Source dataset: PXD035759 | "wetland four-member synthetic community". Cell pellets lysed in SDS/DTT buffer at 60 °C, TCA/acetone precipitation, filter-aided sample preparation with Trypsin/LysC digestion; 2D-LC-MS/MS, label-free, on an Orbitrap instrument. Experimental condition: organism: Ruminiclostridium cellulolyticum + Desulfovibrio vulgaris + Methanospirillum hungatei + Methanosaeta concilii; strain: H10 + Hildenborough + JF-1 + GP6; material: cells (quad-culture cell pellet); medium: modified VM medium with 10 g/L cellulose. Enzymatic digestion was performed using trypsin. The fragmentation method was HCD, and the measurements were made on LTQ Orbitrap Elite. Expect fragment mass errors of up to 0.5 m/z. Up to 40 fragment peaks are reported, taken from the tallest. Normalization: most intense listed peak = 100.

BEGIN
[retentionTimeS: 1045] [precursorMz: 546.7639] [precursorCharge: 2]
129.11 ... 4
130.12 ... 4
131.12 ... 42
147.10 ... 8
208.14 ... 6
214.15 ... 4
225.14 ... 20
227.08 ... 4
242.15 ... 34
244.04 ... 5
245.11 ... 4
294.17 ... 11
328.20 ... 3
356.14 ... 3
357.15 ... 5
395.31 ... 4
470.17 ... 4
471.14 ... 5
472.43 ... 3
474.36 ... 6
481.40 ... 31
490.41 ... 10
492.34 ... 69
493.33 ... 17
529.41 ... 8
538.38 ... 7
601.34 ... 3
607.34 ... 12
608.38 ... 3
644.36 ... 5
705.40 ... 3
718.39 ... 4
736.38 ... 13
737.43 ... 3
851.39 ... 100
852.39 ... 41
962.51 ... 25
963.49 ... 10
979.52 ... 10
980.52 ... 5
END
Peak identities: 129.11 (y(1)-H2O), 147.10 (y(1)), 214.15 (a(2)), 225.14 (b(2)-NH3), 242.15 (b(2)), 294.17 (y(2)), 357.15 (b(3)), 395.31 (y(3)), 474.36 (y(4)-H2O), 481.40 (y(8)-H2O++), 490.41 (y(8)++), 492.34 (y(4)), 493.33 (y(4) isotope), 601.34 (b(5)), 607.34 (y(5)), 608.38 (y(5) isotope), 718.39 (y(6)-H2O), 736.38 (y(6)), 737.43 (y(6) isotope), 851.39 (y(7)), 852.39 (y(7) isotope), 962.51 (y(8)-NH3), 963.49 (y(8)-NH3 isotope), 979.52 (y(8)), 980.52 (y(8) isotope)
Possible identities:
1. LQDEDPTFK, probability 99%
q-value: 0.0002
Protein: Elongation factor G (Ccel_2879, B8I873)
Location: 424-432